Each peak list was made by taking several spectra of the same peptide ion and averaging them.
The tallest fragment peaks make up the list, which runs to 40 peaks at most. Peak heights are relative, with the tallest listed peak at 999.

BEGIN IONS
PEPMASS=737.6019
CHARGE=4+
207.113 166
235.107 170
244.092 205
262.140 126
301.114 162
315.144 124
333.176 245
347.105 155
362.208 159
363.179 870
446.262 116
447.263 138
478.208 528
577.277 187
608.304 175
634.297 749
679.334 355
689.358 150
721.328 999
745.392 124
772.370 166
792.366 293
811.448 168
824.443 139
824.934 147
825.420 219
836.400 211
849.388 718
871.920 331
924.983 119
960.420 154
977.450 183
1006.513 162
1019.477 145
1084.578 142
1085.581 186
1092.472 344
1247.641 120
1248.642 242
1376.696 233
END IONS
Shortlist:
1) KLPEREALEMC[+57.0215]WQAIDQGASGVDMGR	near certain, 99%
Modifications: carbamidomethylation on C11
Explained intensity: 64%
Organism: Escherichia coli
Order taken from the database: K1-C11, M24-R26
Annotation: int(DQ) at 244.092, int(DQG) at 301.114, int(WQ) at 315.144, y3 at 363.179, y4 at 478.208, y5 at 577.277, y6 at 634.297, b11++ at 679.334, y7 at 721.328, b12++ at 772.370, y8 at 792.366, b13++ at 836.400, y9 at 849.388, b14++ at 871.920, y10-NH3 at 960.420, y10 at 977.450, y11 at 1092.472

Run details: The sample was obtained from Escherichia coli. Frag. method: HCD.